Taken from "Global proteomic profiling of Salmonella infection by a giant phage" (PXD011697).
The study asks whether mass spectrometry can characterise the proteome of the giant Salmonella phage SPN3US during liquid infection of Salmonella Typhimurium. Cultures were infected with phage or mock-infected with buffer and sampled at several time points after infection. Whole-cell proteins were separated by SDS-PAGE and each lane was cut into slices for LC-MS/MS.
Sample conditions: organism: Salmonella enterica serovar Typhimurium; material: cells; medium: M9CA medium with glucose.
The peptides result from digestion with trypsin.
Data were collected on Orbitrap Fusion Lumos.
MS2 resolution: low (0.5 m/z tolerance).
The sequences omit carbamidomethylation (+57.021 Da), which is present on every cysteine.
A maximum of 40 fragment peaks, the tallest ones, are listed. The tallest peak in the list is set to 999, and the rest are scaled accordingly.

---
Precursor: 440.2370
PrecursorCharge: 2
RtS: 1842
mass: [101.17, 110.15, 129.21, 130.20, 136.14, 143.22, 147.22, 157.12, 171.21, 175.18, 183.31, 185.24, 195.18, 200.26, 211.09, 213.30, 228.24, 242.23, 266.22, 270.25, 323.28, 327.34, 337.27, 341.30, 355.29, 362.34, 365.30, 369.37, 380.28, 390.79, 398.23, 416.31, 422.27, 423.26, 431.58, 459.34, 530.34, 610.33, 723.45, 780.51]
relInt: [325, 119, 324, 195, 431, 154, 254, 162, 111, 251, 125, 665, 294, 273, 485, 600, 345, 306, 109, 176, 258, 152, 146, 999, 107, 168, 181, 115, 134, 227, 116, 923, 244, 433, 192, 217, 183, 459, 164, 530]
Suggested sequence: VGIGHPGDK
Reliability: confident
Runners-up: none close
PTMs: none; Theoretical neutral mass: 878.4610 Da; Mass error: -1.8 ppm; Share of listed intensity explained: 37%; Order taken from the database: P6-D8
What each peak is:
| m/z | ion |
|---|---|
| 147.22 | y1 |
| 416.31 | y4 |
| 610.33 | y6 |
| 723.45 | y7 |
| 362.34 | y7 2+ |
| 780.51 | y8 |
| 390.79 | y8 2+ |
| 157.12 | b2 |
| 270.25 | b3 |
| 327.34 | b4 |
| 398.23 | y4-H2O |
| 129.21 | a2 |
| 242.23 | a3 |
| 431.58 | precursor-H2O 2+ |
| 110.15 | H immonium |